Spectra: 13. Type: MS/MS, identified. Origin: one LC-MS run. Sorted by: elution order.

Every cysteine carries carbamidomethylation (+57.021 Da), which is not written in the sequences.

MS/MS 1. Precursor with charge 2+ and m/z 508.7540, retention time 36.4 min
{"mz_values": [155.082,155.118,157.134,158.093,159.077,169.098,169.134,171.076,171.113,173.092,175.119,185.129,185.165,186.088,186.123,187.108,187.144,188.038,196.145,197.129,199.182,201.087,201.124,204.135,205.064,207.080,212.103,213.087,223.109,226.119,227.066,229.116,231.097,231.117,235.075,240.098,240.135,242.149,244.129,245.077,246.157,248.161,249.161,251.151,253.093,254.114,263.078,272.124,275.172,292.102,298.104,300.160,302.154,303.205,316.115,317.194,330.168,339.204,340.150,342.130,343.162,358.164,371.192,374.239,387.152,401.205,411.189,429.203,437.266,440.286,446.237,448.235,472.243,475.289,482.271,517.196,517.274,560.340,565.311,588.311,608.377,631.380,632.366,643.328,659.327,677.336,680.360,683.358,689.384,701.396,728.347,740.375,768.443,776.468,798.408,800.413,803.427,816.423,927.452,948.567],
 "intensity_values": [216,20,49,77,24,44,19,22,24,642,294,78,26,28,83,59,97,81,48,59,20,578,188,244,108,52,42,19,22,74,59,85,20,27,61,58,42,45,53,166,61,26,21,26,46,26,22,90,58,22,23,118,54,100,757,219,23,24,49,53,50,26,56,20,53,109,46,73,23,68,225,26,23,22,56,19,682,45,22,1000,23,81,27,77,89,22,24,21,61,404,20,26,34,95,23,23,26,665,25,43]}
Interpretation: AEDLAAEAAR 0.99
Modified residues: none
Matched intensity: 64%
Order taken from the database: A1-E2
Assigned peaks: 175.119 -> y1; 246.157 -> y2; 317.194 -> y3; 446.237 -> y4; 517.274 -> y5; 588.311 -> y6; 701.396 -> y7; 816.423 -> y8; 201.087 -> b2; 316.115 -> b3; 429.203 -> b4; 158.093 -> y1-NH3; 798.408 -> y8-H2O; 927.452 -> y9-H2O; 298.104 -> b3-H2O; 411.189 -> b4-H2O; 173.092 -> a2; 401.205 -> a4; 157.134 -> int(LA-CO); 185.129 -> int(LA); 227.066 -> int(ED-H2O); 245.077 -> int(ED); 254.114 -> int(AAE-H2O); 272.124 -> int(AAE); 340.150 -> int(EDL-H2O); 343.162 -> int(AAEA); 358.164 -> int(EDL); 371.192 -> int(DLAA)

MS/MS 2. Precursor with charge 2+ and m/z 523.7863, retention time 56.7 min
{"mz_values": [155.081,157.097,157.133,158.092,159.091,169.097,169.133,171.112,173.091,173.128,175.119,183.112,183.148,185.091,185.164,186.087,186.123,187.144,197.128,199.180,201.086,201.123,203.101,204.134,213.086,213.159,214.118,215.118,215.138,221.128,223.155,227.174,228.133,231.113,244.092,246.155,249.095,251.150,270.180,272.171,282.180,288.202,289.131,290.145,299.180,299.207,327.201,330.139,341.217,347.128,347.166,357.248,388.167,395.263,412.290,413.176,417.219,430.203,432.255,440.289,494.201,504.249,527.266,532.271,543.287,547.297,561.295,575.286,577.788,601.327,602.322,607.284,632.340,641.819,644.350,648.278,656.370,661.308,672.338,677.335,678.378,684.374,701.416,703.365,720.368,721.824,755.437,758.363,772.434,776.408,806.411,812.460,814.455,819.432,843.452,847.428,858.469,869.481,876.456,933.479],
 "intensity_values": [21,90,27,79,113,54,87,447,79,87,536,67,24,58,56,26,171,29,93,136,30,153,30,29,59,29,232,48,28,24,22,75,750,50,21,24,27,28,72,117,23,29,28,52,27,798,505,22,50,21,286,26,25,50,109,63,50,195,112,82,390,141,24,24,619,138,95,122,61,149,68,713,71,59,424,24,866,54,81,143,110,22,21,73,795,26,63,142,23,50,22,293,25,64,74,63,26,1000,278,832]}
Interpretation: IGGVIIM[+15.9949]GDR 0.99
Modified residues: oxidation on M7
Matched intensity: 67%
Order taken from the database: none
Assigned peaks: 175.119 -> y1; 290.145 -> y2; 347.166 -> y3; 494.201 -> y4; 607.284 -> y5; 720.368 -> y6; 819.432 -> y7; 876.456 -> y8; 933.479 -> y9; 171.112 -> b2; 228.133 -> b3; 327.201 -> b4; 440.289 -> b5; 158.092 -> y1-NH3; 330.139 -> y3-NH3; 430.203 -> y4-CH4SO; 543.287 -> y5-CH4SO; 656.370 -> y6-CH4SO; 755.437 -> y7-CH4SO; 812.460 -> y8-CH4SO; 869.481 -> y9-CH4SO; 299.207 -> a4; 412.290 -> a5; 214.118 -> int(GGV); 270.180 -> int(GVI)

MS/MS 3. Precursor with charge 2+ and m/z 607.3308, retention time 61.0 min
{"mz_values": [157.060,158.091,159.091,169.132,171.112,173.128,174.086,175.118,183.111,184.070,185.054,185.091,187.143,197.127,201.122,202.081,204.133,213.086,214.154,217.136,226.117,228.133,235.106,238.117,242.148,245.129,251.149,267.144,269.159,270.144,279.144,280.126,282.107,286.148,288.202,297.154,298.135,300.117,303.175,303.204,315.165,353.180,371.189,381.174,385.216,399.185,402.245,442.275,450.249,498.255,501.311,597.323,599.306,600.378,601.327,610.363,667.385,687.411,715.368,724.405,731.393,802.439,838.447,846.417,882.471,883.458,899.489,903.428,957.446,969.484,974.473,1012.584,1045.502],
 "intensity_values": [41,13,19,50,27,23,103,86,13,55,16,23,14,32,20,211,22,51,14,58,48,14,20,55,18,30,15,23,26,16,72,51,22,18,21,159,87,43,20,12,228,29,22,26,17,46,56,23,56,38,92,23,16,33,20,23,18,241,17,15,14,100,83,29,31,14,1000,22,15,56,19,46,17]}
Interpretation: NSLPDSVVVQR 0.99
Modified residues: none
Matched intensity: 71%
Order taken from the database: N1-S2
Assigned peaks: 175.118 -> y1; 303.175 -> y2; 402.245 -> y3; 501.311 -> y4; 600.378 -> y5; 687.411 -> y6; 802.439 -> y7; 899.489 -> y8; 450.249 -> y8^2; 202.081 -> b2; 315.165 -> b3; 158.091 -> y1-NH3; 286.148 -> y2-NH3; 385.216 -> y3-NH3; 882.471 -> y8-NH3; 184.070 -> b2-H2O; 185.054 -> b2-NH3; 297.154 -> b3-H2O; 298.135 -> b3-NH3; 174.086 -> a2; 173.128 -> int(SL-CO); 183.111 -> int(SL-H2O); 185.091 -> int(PD-CO); 201.122 -> int(SL); 213.086 -> int(PD); 228.133 -> int(VQ); 282.107 -> int(PDS-H2O); 300.117 -> int(PDS); 399.185 -> int(PDSV); 498.255 -> int(PDSVV); 597.323 -> int(PDSVVV)

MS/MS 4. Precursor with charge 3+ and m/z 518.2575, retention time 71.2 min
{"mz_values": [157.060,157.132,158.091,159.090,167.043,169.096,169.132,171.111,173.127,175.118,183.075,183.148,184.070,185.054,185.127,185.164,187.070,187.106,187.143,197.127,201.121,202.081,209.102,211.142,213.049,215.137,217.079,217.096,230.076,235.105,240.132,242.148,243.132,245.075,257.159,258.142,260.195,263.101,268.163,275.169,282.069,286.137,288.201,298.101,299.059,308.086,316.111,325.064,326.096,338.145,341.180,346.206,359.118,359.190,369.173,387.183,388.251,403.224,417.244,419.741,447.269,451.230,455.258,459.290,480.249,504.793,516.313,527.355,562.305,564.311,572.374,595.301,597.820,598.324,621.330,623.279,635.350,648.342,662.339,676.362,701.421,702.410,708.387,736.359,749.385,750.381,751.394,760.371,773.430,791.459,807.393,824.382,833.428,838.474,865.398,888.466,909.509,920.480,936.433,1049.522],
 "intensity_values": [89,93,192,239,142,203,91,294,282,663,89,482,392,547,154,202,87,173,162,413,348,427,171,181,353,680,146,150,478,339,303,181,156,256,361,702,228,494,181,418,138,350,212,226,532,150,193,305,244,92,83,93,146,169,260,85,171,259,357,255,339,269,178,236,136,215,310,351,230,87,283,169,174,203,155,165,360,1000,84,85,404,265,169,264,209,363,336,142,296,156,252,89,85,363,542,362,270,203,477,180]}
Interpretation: NDEADVAHELALQK 0.99
Modified residues: none
Matched intensity: 27%
Order taken from the database: N1-D2, Q13-K14
Assigned peaks: 275.169 -> y2; 388.251 -> y3; 459.290 -> y4; 572.374 -> y5; 701.421 -> y6; 838.474 -> y7; 419.741 -> y7^2; 909.509 -> y8; 455.258 -> y8^2; 504.793 -> y9^2; 562.305 -> y10^2; 597.820 -> y11^2; 662.339 -> y12^2; 230.076 -> b2; 359.118 -> b3; 257.159 -> y2-H2O; 258.142 -> y2-NH3; 213.049 -> b2-NH3; 202.081 -> a2; 286.137 -> int(ADV); 298.101 -> int(DEA-H2O); 316.111 -> int(DEA); 338.145 -> int(AHE); 451.230 -> int(AHEL); 598.324 -> y11^2 isotope

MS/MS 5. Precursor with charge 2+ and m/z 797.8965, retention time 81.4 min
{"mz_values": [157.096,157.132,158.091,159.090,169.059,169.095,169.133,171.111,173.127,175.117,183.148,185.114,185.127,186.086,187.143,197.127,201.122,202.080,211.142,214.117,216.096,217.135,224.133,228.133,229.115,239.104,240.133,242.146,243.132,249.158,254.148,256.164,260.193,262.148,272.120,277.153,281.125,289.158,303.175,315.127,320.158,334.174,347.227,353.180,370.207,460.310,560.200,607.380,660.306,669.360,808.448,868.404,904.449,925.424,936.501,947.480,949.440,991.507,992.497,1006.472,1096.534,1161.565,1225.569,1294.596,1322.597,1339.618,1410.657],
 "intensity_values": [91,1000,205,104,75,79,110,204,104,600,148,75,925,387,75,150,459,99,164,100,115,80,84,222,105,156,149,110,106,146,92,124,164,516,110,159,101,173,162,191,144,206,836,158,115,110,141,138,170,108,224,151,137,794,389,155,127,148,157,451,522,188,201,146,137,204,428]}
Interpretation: AIANECQSNFISIK 0.99
Modified residues: only the fixed ones
Matched intensity: 39%
Order taken from the database: A1-I2, S8-N9, I13-K14
Assigned peaks: 260.193 -> y2; 347.227 -> y3; 460.310 -> y4; 607.380 -> y5; 808.448 -> y7; 936.501 -> y8; 1096.534 -> y9; 1225.569 -> y10; 1339.618 -> y11; 1410.657 -> y12; 185.127 -> b2; 256.164 -> b3; 370.207 -> b4; 1322.597 -> y11-NH3; 353.180 -> b4-NH3; 157.132 -> a2; 315.127 -> int(ANE)

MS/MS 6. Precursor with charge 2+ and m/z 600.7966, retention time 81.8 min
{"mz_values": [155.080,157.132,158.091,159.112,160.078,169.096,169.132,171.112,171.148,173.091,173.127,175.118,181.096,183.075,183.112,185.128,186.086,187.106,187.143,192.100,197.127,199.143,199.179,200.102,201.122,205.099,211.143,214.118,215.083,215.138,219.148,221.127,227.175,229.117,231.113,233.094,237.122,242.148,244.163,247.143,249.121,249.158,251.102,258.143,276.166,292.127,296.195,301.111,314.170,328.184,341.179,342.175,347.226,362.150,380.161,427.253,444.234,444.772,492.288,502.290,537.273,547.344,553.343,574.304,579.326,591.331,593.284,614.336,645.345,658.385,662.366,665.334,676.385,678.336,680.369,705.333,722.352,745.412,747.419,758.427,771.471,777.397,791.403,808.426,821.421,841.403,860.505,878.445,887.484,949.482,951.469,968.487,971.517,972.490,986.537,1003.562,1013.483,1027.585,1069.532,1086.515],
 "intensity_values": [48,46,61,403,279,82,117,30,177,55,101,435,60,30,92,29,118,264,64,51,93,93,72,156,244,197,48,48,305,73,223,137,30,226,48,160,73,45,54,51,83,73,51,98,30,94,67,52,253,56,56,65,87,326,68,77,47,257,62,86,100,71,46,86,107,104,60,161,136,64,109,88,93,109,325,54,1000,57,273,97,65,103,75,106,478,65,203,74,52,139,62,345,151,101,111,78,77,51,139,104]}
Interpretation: MTFVGQNFTR 0.99
Modified residues: none
Matched intensity: 30%
Order taken from the database: N7-F8
Assigned peaks: 175.118 -> y1; 276.166 -> y2; 537.273 -> y4; 665.334 -> y5; 722.352 -> y6; 821.421 -> y7; 968.487 -> y8; 1069.532 -> y9; 233.094 -> b2; 380.161 -> b3; 158.091 -> y1-NH3; 705.333 -> y6-NH3; 951.469 -> y8-NH3; 215.083 -> b2-H2O; 362.150 -> b3-H2O; 205.099 -> a2

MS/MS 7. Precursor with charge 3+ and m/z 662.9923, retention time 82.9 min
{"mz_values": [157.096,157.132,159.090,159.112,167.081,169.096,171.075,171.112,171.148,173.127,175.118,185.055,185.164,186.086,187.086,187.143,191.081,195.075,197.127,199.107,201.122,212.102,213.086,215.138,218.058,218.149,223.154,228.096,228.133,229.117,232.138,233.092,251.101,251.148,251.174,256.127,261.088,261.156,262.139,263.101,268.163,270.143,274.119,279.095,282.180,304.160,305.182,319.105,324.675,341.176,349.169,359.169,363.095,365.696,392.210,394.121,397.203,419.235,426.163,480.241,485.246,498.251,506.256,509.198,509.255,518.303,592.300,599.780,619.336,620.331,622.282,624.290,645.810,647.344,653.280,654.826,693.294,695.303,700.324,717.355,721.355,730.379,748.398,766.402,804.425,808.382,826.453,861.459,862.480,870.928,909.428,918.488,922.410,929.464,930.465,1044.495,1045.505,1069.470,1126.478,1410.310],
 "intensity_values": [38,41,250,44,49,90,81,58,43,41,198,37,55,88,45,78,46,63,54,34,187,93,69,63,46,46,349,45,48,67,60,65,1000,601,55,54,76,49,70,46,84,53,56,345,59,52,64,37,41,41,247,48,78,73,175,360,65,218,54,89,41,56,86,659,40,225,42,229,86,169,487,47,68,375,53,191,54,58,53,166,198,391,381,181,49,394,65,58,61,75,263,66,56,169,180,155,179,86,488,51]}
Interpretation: HLPAVETLGCTSVICSDK 0.99
Modified residues: only the fixed ones
Matched intensity: 49%
Order taken from the database: H1-L2, P3-A4, D17-K18
Assigned peaks: 262.139 -> y2; 349.169 -> y3; 509.198 -> y4; 622.282 -> y5; 721.355 -> y6; 808.382 -> y7; 909.428 -> y8; 1069.470 -> y9; 1126.478 -> y10; 251.148 -> b2; 419.235 -> b4; 518.303 -> b5; 647.344 -> b6; 748.398 -> b7; 918.488 -> b9; 730.379 -> b7-H2O; 365.696 -> b7-H2O^2; 223.154 -> a2; 169.096 -> int(PA); 171.112 -> int(AV); 187.143 -> int(TL-CO); 197.127 -> int(TL-H2O); 201.122 -> int(VE-CO); 215.138 -> int(TL); 218.058 -> int(GC); 229.117 -> int(VE); 268.163 -> int(PAV); 274.119 -> int(IC); 282.180 -> int(LPA); 319.105 -> int(GCT); 363.095 -> int(CSD); 397.203 -> int(PAVE); 498.251 -> int(PAVET)

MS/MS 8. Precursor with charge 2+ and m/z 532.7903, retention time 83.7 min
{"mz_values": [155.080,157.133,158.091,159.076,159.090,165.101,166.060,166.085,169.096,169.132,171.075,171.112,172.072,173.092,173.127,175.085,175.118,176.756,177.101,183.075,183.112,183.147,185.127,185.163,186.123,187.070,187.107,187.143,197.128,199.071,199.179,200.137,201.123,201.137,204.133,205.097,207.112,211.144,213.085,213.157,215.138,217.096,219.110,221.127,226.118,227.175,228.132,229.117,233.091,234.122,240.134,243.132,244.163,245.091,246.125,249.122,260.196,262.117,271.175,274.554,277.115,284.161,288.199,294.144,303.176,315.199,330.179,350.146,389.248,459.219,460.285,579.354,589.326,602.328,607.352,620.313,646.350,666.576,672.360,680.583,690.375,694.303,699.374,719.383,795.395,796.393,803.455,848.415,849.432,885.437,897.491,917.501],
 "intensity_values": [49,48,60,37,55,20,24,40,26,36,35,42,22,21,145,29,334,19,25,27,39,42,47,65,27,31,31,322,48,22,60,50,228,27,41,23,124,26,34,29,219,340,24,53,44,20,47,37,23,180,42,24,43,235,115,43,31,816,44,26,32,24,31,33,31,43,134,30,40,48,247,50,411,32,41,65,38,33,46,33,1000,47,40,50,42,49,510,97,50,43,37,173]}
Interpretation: FNITEATLR 0.99
Modified residues: none
Matched intensity: 59%
Order taken from the database: none
Assigned peaks: 175.118 -> y1; 288.199 -> y2; 389.248 -> y3; 460.285 -> y4; 589.326 -> y5; 690.375 -> y6; 803.455 -> y7; 917.501 -> y8; 262.117 -> b2; 158.091 -> y1-NH3; 271.175 -> y2-NH3; 672.360 -> y6-H2O; 245.091 -> b2-NH3; 459.219 -> b4-NH3; 234.122 -> a2; 155.080 -> int(AT-H2O); 173.092 -> int(AT); 187.143 -> int(IT-CO); 197.128 -> int(IT-H2O); 200.137 -> int(NI-CO); 215.138 -> int(IT); 228.132 -> int(NI)

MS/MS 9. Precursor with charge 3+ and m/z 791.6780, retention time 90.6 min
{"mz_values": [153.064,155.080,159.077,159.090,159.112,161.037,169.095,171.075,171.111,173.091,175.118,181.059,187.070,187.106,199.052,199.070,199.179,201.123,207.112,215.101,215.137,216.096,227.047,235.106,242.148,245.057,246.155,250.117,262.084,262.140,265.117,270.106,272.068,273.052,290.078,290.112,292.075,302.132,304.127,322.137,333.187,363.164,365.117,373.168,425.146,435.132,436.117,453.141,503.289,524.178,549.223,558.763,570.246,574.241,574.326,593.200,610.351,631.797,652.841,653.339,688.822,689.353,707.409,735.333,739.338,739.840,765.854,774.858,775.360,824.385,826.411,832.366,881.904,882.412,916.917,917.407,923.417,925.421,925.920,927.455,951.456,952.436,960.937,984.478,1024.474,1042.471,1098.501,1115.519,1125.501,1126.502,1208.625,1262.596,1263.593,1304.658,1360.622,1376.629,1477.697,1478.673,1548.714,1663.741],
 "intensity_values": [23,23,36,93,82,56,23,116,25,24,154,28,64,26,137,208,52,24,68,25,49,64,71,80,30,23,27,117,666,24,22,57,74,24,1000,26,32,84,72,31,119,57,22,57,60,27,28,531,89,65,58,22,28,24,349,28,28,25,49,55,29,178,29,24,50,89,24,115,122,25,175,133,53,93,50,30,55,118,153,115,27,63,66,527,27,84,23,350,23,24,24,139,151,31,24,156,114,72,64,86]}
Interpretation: CEYASVDATNFMGTH[+15.9949]DAGLAAR 0.99
Modified residues: oxidation on H15
Matched intensity: 69%
Order taken from the database: C1-E2, H15-A20
Assigned peaks: 175.118 -> y1; 246.155 -> y2; 826.411 -> y8; 927.455 -> y9; 984.478 -> y10; 1115.519 -> y11; 1262.596 -> y12; 631.797 -> y12^2; 1376.629 -> y13; 688.822 -> y13^2; 739.338 -> y14^2; 1548.714 -> y15; 774.858 -> y15^2; 1663.741 -> y16; 832.366 -> y16^2; 881.904 -> y17^2; 925.421 -> y18^2; 960.937 -> y19^2; 1042.471 -> y20^2; 290.078 -> b2; 453.141 -> b3; 524.178 -> b4; 1098.501 -> y11-NH3; 765.854 -> y15-H2O^2; 916.917 -> y18-NH3^2; 952.436 -> y19-NH3^2; 272.068 -> b2-H2O; 435.132 -> b3-H2O; 593.200 -> b5-H2O; 262.084 -> a2; 425.146 -> a3; 155.080 -> int(AT-H2O); 159.077 -> int(AS); 159.112 -> int(SV-CO); 169.095 -> int(SV-H2O); 171.111 -> int(GL); 173.091 -> int(AT); 187.070 -> int(DA); 187.106 -> int(SV); 207.112 -> int(YA-CO); 215.101 -> int(VD); 216.096 -> int(TN); 235.106 -> int(YA); 242.148 -> int(AGL); 302.132 -> int(SVD); 304.127 -> int(YAS-H2O); 322.137 -> int(YAS); 363.164 -> int(TNF); 373.168 -> int(ASVD); 775.360 -> y15^2 isotope; 882.412 -> y17^2 isotope; 925.920 -> y18^2 isotope; 1263.593 -> y12 isotope

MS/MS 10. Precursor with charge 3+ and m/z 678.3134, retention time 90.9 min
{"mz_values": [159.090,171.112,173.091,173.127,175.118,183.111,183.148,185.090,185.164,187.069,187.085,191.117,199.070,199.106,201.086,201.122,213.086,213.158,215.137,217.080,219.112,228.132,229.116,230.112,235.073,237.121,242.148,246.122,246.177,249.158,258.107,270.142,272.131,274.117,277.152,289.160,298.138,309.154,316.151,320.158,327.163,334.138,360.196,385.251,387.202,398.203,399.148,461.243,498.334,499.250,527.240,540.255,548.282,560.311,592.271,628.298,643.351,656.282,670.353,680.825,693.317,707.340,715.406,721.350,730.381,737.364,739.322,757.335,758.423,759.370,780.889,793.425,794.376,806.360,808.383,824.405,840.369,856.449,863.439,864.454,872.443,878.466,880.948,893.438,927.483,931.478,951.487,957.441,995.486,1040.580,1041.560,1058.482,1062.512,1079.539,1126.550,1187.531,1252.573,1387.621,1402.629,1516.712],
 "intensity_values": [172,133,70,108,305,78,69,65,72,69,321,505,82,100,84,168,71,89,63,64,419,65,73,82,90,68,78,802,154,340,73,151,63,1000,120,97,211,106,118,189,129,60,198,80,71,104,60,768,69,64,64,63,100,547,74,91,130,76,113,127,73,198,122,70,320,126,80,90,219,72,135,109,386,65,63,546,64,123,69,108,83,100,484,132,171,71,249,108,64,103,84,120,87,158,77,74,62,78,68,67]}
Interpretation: AFTPTQAEETYSM[+15.9949]VTANR 0.99
Modified residues: oxidation on M13
Matched intensity: 33%
Order taken from the database: A1-F2, P4-E8
Assigned peaks: 175.118 -> y1; 289.160 -> y2; 360.196 -> y3; 461.243 -> y4; 560.311 -> y5; 707.340 -> y6; 794.376 -> y7; 957.441 -> y8; 1058.482 -> y9; 1187.531 -> y10; 219.112 -> b2; 320.158 -> b3; 272.131 -> y2-NH3; 643.351 -> y6-CH4SO; 730.381 -> y7-CH4SO; 893.438 -> y8-CH4SO; 1252.573 -> y11-CH4SO; 191.117 -> a2; 309.154 -> int(PTQ-H2O); 327.163 -> int(PTQ); 334.138 -> int(SM[+15.9949]V); 398.203 -> int(PTQA); 527.240 -> int(PTQAE); 656.282 -> int(PTQAEE)

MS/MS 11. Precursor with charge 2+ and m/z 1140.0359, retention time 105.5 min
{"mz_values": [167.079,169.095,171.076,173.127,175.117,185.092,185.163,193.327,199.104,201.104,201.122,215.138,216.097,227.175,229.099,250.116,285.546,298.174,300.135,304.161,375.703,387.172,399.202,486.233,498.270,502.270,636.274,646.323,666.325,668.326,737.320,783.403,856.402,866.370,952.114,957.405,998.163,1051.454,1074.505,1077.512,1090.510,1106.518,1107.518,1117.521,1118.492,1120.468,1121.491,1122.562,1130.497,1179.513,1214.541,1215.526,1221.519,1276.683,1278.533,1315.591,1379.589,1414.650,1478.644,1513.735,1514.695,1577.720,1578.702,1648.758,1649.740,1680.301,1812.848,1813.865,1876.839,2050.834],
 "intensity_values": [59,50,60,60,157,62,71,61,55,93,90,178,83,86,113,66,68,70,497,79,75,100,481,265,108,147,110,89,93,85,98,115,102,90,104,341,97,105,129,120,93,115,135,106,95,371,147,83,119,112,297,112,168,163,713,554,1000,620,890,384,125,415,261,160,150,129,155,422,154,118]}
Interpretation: LTTSPMAVVTGTYGYTANM[+15.9949]ER 0.99
Modified residues: oxidation on M19
Matched intensity: 58%
Order taken from the database: L1-T2, T3-S4, P5-M6, G14-Y15, A17-M19
Assigned peaks: 175.117 -> y1; 304.161 -> y2; 636.274 -> y5; 737.320 -> y6; 957.405 -> y8; 1120.468 -> y9; 1221.519 -> y10; 1278.533 -> y11; 1379.589 -> y12; 1478.644 -> y13; 1577.720 -> y14; 1648.758 -> y15; 1876.839 -> y17; 215.138 -> b2; 1214.541 -> y11-CH4SO; 1315.591 -> y12-CH4SO; 1414.650 -> y13-CH4SO; 1812.848 -> y17-CH4SO; 298.174 -> b3-H2O; 783.403 -> b8-H2O; 300.135 -> int(PMA); 399.202 -> int(PMAV); 498.270 -> int(PMAVV)

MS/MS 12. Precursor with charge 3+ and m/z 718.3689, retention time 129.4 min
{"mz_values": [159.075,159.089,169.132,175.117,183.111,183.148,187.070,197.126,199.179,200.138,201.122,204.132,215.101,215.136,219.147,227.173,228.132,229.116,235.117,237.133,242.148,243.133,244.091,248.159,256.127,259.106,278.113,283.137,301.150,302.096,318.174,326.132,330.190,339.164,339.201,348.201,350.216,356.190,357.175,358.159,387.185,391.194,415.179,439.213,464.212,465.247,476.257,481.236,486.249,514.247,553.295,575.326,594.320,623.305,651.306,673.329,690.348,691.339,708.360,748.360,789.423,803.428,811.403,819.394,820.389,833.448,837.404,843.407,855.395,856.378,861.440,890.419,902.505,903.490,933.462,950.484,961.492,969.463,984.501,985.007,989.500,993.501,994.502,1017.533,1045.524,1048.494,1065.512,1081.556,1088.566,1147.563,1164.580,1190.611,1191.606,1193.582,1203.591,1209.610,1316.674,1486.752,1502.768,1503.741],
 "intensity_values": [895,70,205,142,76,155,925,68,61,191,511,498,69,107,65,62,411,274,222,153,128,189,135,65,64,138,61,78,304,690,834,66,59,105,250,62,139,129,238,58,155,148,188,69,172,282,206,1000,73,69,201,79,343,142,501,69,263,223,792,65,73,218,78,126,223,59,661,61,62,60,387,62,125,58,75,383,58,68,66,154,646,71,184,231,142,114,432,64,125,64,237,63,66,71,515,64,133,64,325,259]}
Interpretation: GEDLVHPIQVDLENLYNGK 0.99
Modified residues: none
Matched intensity: 77%
Order taken from the database: G1-E2, G18-K19
Assigned peaks: 204.132 -> y2; 318.174 -> y3; 481.236 -> y4; 594.320 -> y5; 708.360 -> y6; 837.404 -> y7; 950.484 -> y8; 1065.512 -> y9; 1164.580 -> y10; 1502.768 -> y13; 187.070 -> b2; 302.096 -> b3; 415.179 -> b4; 514.247 -> b5; 651.306 -> b6; 748.360 -> b7; 861.440 -> b8; 989.500 -> b9; 1088.566 -> b10; 1203.591 -> b11; 1316.674 -> b12; 301.150 -> y3-NH3; 464.212 -> y4-NH3; 691.339 -> y6-NH3; 819.394 -> y7-H2O; 933.462 -> y8-NH3; 1048.494 -> y9-NH3; 1147.563 -> y10-NH3; 486.249 -> b9-H2O^2; 159.075 -> a2; 387.185 -> a4; 623.305 -> a6; 833.448 -> a8; 200.138 -> int(QV-CO); 201.122 -> int(DL-CO); 215.101 -> int(VD); 215.136 -> int(LE-CO); 228.132 -> int(QV); 229.116 -> int(DL); 235.117 -> int(HP); 237.133 -> int(VH); 242.148 -> int(IQ); 243.133 -> int(LE); 244.091 -> int(EN); 278.113 -> int(YN); 339.164 -> int(LEN-H2O); 339.201 -> int(PIQ); 348.201 -> int(HPI); 350.216 -> int(LVH); 357.175 -> int(LEN); 358.159 -> int(EDL); 391.194 -> int(NLY); 476.257 -> int(HPIQ); 553.295 -> int(PIQVD)

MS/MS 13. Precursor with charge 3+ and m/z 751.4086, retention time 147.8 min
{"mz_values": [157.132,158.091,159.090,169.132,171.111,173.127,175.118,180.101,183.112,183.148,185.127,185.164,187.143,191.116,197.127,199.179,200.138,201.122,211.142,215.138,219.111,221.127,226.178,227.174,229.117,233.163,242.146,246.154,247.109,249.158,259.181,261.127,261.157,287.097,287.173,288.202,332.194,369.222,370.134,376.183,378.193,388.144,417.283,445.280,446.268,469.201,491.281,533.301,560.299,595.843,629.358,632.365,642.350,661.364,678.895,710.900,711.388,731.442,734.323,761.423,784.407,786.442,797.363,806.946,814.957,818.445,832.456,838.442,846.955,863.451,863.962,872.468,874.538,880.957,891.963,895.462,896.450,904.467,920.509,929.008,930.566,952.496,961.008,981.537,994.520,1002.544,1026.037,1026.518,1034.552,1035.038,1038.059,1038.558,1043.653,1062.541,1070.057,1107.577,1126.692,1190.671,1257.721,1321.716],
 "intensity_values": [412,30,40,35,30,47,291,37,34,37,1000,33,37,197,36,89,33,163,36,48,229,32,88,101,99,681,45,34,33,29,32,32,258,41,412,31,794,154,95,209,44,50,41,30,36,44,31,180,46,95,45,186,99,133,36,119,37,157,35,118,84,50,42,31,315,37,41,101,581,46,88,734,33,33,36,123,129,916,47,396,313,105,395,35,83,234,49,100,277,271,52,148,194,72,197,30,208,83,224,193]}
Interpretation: IAFLDGNTVM[+15.9949]M[+15.9949]LGKVIATVAR 0.99
Modified residues: oxidation on M10 and oxidation on M11
Matched intensity: 69%
Order taken from the database: M10-A17, T18-V19
Assigned peaks: 175.118 -> y1; 246.154 -> y2; 446.268 -> y4; 1321.716 -> y12; 661.364 -> y12^2; 710.900 -> y13^2; 761.423 -> y14^2; 818.445 -> y15^2; 846.955 -> y16^2; 904.467 -> y17^2; 961.008 -> y18^2; 1034.552 -> y19^2; 1070.057 -> y20^2; 185.127 -> b2; 332.194 -> b3; 445.280 -> b4; 560.299 -> b5; 158.091 -> y1-NH3; 1257.721 -> y12-CH4SO; 678.895 -> y13-CH4SO^2; 786.442 -> y15-CH4SO^2; 814.957 -> y16-CH4SO^2; 838.442 -> y16-NH3^2; 872.468 -> y17-CH4SO^2; 929.008 -> y18-CH4SO^2; 952.496 -> y18-NH3^2; 1002.544 -> y19-CH4SO^2; 1026.037 -> y19-NH3^2; 1038.059 -> y20-CH4SO^2; 895.462 -> b17-NH3^2; 157.132 -> a2; 417.283 -> a4; 171.111 -> int(LG); 173.127 -> int(TV-CO); 183.112 -> int(TV-H2O); 191.116 -> int(AF-CO); 201.122 -> int(TV); 219.111 -> int(AF); 229.117 -> int(LD); 233.163 -> int(FL-CO); 247.109 -> int(VM[+15.9949]); 261.127 -> int(M[+15.9949]L); 261.157 -> int(FL); 287.097 -> int(DGN); 376.183 -> int(FLD); 388.144 -> int(DGNT)

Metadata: Protease used: trypsin. Which instrument and fragmentation? Q Exactive and HCD.